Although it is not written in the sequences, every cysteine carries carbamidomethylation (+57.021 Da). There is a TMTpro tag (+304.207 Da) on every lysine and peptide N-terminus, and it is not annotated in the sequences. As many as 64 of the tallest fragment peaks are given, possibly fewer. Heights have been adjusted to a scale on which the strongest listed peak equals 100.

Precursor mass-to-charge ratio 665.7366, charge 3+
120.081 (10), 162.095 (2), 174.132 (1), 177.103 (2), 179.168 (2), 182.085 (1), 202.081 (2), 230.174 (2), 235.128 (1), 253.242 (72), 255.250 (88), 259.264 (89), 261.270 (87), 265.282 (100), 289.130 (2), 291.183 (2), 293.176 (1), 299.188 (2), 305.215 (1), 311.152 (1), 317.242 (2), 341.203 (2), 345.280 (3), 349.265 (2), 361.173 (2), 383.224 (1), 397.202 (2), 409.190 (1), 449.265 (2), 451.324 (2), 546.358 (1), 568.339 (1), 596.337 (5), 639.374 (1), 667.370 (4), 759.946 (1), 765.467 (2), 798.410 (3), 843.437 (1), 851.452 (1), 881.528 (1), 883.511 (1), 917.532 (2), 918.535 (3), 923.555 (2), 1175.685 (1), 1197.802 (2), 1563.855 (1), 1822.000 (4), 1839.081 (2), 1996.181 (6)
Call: SGFAMLSNKK
Assignment confidence: 0.90
Next best: none in contention
Mods: only the fixed ones; Calculated monoisotopic mass: 1994.1805 Da; Precursor error: +3.8 ppm; Backbone bonds with an ion: 5 of 9; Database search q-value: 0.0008
What each peak is: 120.081 imm F; 305.215 cleaved tag; 449.265 b2; 451.324 y1; 568.339 a3; 596.337 b3; 639.374 a4; 667.370 b4; 765.467 y8-NH3^2; 798.410 b5; 1197.802 y5

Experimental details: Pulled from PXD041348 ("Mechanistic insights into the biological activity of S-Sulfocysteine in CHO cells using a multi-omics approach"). Sample source (organism): Cricetulus griseus. Sample details: run type: fraction series; strain: CHO-K1 GS; material: cells; extract: tryptic peptides, high pH reversed-phase fraction; fraction: fraction 4. Proteolytic enzyme: trypsin. Data were collected on timsTOF Pro.